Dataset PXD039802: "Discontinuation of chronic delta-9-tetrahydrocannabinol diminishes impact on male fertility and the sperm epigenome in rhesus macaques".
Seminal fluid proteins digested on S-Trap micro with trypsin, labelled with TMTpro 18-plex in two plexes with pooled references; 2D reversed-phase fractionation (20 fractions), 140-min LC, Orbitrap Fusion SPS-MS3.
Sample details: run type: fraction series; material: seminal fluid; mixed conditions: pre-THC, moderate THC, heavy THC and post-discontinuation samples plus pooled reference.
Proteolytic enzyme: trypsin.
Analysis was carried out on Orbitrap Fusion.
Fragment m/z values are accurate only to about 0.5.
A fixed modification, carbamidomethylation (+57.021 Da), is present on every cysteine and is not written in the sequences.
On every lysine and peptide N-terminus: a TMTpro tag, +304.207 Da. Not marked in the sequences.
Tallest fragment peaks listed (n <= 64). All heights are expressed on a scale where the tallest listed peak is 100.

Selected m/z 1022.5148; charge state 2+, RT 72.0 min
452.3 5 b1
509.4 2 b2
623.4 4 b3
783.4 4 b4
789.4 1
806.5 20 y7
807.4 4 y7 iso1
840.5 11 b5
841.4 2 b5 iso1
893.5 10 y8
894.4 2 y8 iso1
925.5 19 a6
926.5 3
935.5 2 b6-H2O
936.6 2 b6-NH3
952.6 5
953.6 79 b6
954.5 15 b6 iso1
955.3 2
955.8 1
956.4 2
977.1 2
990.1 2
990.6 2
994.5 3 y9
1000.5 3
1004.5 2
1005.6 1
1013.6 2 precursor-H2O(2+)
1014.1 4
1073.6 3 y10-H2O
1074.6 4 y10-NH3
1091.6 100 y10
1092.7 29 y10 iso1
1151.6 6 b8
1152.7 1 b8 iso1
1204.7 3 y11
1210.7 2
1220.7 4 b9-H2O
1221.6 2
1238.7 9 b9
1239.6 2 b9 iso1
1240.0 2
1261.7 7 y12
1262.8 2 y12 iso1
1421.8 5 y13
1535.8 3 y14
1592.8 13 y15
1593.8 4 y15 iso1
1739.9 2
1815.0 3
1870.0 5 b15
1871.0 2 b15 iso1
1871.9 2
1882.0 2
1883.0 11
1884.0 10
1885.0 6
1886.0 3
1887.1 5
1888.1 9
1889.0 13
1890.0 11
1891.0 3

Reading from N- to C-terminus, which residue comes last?
It is arginine (R).

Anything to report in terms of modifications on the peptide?
No, none.

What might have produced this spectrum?
FGNCGIPTSPGSQYVR
Confidence in the match: 99%
Runners-up: -

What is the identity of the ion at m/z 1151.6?
The identity of the m/z 1151.6 peak is b8: the first 8 residues (FGNCGIPT), charge 1+.

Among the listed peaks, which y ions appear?
y7, y8, y9, y10, y11, y12, y13, y14 and y15.

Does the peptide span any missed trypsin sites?
Zero missed sites.

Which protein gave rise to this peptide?
Uncharacterized protein (LOC709999, A0A1D5R6E7), residues 576 to 591.